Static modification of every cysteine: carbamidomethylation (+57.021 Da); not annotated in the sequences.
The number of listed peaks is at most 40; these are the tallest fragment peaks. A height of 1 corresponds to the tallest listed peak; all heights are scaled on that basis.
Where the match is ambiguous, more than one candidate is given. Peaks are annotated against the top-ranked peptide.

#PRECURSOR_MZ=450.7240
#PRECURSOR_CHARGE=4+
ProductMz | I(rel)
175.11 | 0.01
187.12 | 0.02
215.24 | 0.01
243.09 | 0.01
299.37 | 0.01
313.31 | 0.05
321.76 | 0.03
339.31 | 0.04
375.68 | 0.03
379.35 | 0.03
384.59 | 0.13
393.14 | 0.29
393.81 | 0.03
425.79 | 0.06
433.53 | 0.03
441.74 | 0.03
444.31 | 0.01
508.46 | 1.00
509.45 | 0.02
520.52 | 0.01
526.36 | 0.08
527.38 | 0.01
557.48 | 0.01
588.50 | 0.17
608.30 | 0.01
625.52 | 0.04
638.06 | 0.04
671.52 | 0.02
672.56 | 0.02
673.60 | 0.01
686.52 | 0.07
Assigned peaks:
- 313.31: b6²⁺
- 339.31: y9³⁺
- 379.35: b4-H2O
- 393.14: b7²⁺
- 425.79: y11³⁺
- 441.74: b8²⁺
- 508.46: y9²⁺
- 526.36: b5
- 527.38: b5 iso1
- 588.50: y10²⁺
- 638.06: y11²⁺
Top hit: KNPGEVCPAKWEEGAK, 90%
PTMs: only the fixed ones
Formula: C78H122N22O25S
Precursor error: -0.2 ppm
Intensity explained: 77%
Cleavages seen: 4 of 15
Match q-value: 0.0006
Protein match: Alkyl hydroperoxide reductase C (ahpC, P0A0B5)
Position in protein: 162-177
Taxon: Staphylococcus aureus

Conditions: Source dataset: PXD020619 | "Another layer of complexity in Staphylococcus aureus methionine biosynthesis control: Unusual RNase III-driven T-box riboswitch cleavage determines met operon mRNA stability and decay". The material is from Staphylococcus aureus subsp. aureus str. Newman. Conditions of this sample: strain: Newman; material: cells; medium: chemically defined medium without methionine; treatment: methionine addition after methionine deprivation; dose: 10 mM methionine. Proteolysis was carried out with trypsin. Fragment masses are of low resolution, good to about 0.5 m/z.